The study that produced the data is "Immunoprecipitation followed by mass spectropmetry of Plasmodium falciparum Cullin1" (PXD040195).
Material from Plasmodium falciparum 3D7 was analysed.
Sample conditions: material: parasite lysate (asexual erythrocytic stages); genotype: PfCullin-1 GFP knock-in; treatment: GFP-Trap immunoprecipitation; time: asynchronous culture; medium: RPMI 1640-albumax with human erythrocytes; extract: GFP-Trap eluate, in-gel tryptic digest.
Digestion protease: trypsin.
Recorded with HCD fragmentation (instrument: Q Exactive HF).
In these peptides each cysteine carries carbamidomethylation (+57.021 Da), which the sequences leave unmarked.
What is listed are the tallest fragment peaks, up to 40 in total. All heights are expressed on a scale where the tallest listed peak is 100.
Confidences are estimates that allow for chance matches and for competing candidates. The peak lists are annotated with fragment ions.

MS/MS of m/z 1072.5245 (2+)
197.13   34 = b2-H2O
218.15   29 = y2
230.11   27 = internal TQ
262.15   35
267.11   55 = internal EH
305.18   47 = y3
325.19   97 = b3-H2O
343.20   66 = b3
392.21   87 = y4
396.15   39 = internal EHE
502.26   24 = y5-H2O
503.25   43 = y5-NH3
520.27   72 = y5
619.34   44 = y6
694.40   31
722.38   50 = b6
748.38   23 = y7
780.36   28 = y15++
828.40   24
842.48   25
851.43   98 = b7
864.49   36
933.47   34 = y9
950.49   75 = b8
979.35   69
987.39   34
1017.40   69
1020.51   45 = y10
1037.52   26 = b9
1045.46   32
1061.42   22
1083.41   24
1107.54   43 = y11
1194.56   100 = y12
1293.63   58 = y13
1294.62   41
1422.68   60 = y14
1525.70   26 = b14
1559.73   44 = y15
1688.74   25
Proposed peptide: ITQIEHEVSSSGQEVQSSAK - 0.99
Elemental formula: C88H146N26O36; Calculated monoisotopic mass: 2143.0393 Da; Share of listed intensity explained: 75%; Backbone bonds with an ion: 14 of 19; Organism: Homo sapiens; Precursor neutral mass: 2143.034 Da; Termini: one end was not made by the enzyme; Residues whose order the peaks leave open: I1-Q3, I4-E5, G12-Q13, A19-K20